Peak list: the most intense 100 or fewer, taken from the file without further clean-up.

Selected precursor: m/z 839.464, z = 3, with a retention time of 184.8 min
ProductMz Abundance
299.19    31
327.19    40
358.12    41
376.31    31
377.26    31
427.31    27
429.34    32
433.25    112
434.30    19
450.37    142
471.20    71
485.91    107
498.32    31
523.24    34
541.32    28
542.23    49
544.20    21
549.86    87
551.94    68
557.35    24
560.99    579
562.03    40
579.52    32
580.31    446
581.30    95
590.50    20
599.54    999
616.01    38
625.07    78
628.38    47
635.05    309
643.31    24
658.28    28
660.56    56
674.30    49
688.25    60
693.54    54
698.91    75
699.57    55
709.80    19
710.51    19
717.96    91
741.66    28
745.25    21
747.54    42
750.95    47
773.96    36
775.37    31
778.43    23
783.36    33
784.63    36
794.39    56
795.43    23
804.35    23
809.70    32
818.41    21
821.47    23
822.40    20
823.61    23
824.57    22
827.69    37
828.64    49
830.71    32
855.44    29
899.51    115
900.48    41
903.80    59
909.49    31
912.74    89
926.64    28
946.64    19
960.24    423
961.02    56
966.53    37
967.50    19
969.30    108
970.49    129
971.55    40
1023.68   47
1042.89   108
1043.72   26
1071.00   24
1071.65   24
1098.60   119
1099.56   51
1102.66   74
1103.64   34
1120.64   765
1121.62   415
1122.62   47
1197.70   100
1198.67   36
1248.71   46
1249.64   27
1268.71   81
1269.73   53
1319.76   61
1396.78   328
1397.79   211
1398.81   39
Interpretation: [+42.0106]-ADEIAK[+229.1629]AQVAQPGGDTIFGK[+229.1629] 0.99
Elemental formula: C106[13C]8H184N26[15N]2O35 | Monoisotopic mass: 2515.3688 Da | Share of listed intensity explained: 78% | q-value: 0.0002 | Source protein: Adenosine 5'-monophosphoramidase HINT1 (Hint1, P62959) | Position in protein: 2-21 | Taxon: Rattus norvegicus | Neutral mass: 2515.370 Da | Order not fixed by the main ion series: A1-E3, D15-T16
Assigned peaks:
376.31,y1
433.25,y2
580.31,y3
693.54,y4
909.49,y6
966.53,y7
1120.64,y9
560.99,y9^2
1248.71,y10
1319.76,y11
660.56,y11^2
773.96,y13^2
358.12,b3
471.20,b4
542.23,b5
899.51,b6
450.37,b6^2
970.49,b7
485.91,b7^2
1098.60,b8
549.86,b8^2
1197.70,b9
599.54,b9^2
1268.71,b10
635.05,b10^2
1396.78,b11
698.91,b11^2
747.54,b12^2
912.74,b16^2
969.30,b17^2
1042.89,b18^2
1102.66,y9-H2O
960.24,b17-H2O^2
434.30,y2 M+1
581.30,y3 M+1
900.48,b6 M+1
967.50,y7 M+1
971.55,b7 M+1
1099.56,b8 M+1
1121.62,y9 M+1
1198.67,b9 M+1
1249.64,y10 M+1
1269.73,b10 M+1
1397.79,b11 M+1

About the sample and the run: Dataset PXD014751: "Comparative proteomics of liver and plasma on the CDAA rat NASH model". The sample was sourced from Rattus norvegicus. Conditions of this sample: strain: Han Wistar (RjHan:WI); time: 12 weeks on diet; diet: CDAA and CSAA animals mixed in one TMT plex. The digest was prepared with trypsin. Peptides were fragmented with CID and the spectra were recorded on Orbitrap Fusion Lumos. Fragment tolerance: 0.5 m/z.